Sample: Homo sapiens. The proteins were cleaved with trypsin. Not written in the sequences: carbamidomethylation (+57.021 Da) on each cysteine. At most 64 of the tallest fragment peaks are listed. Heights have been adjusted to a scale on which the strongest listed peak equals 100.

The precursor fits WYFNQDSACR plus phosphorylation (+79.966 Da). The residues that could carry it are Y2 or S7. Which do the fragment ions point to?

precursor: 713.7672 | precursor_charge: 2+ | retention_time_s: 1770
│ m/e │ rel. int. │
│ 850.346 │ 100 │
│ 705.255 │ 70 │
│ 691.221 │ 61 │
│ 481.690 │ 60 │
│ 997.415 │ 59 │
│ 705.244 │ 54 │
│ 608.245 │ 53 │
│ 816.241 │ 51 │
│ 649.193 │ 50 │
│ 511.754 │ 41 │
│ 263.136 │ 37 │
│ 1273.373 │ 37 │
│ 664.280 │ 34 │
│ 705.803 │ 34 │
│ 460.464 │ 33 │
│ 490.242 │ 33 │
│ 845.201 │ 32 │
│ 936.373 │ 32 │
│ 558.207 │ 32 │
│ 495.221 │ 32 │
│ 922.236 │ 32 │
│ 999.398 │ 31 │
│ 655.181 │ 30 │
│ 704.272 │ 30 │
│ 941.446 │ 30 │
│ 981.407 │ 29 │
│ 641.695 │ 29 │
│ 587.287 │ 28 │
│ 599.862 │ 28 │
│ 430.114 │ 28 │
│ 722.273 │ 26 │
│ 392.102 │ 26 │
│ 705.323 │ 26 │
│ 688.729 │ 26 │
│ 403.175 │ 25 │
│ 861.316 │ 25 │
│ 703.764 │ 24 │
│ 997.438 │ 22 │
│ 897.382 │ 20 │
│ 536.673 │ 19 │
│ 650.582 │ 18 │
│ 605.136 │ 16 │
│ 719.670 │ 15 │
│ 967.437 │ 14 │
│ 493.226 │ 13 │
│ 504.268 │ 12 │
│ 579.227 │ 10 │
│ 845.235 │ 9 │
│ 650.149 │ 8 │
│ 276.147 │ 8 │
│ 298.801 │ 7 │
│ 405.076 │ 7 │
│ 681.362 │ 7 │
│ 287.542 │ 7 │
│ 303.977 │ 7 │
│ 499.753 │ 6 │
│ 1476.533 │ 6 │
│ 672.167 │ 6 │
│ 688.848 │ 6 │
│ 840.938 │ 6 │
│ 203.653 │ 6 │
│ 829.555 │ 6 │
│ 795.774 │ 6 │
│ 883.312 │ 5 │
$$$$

The modification is assigned to Y2: WY[Phospho]FNQDSACR. On the basis of b4 at 691.221, y7 at 850.346 and y8 at 997.415, the site that fits is Y2, not S7.

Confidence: very high
Peak identities: 430.114: b2, 608.245: y5, 691.221: b4, 705.255: precursor-NH3 2+, 850.346: y7, 997.415: y8